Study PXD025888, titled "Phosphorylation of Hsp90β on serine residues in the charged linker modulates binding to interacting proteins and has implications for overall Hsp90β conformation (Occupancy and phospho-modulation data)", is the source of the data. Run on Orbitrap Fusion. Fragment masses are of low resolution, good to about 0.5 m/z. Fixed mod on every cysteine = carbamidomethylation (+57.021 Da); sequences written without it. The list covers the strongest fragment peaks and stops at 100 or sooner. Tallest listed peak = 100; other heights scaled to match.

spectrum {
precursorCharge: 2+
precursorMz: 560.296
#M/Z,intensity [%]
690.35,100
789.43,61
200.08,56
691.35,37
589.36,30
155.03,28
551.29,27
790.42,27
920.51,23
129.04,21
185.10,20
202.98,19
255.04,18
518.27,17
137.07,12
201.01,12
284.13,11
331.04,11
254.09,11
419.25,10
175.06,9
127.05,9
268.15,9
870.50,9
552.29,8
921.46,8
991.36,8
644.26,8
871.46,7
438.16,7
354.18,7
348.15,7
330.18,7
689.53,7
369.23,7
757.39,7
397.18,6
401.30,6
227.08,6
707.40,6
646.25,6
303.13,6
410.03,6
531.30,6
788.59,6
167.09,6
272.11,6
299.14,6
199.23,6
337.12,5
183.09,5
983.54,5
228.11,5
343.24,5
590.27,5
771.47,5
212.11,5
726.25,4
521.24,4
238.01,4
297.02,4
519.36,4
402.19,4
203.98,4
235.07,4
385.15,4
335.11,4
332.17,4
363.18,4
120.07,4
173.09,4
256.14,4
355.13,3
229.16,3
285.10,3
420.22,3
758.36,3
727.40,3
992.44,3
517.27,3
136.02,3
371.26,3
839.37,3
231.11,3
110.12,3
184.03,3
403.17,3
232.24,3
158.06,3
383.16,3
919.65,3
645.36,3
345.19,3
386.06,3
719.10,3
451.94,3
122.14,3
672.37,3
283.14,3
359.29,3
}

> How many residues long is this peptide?
11 residues long.

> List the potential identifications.
GAAMVTAVAYR[Label:13C(6)15N(4)] - very strong, 99%

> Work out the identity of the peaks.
[(690.35, "y6"), (789.43, "y7"), (200.08, "b3"), (691.35, "y6 isotope"), (589.36, "y5"), (551.29, "p-H2O(2+)"), (790.42, "y7 isotope"), (920.51, "y8"), (129.04, "b2"), (185.10, "y1"), (518.27, "y4"), (331.04, "b4"), (419.25, "y3"), (921.46, "y8 isotope"), (348.15, "y2"), (330.18, "y2-H2O"), (303.13, "a4"), (531.30, "b6"), (167.09, "y1-H2O"), (590.27, "y5 isotope"), (771.47, "y7-H2O"), (519.36, "y4 isotope"), (420.22, "y3 isotope"), (136.02, "imm Y"), (672.37, "y6-H2O")]

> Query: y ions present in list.
y1, y2, y3, y4, y5, y6, y7 and y8.

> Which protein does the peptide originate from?
Hexokinase-1 (HK1, P19367), residues 452 to 462; the same sequence is also encoded elsewhere (other genes: 1).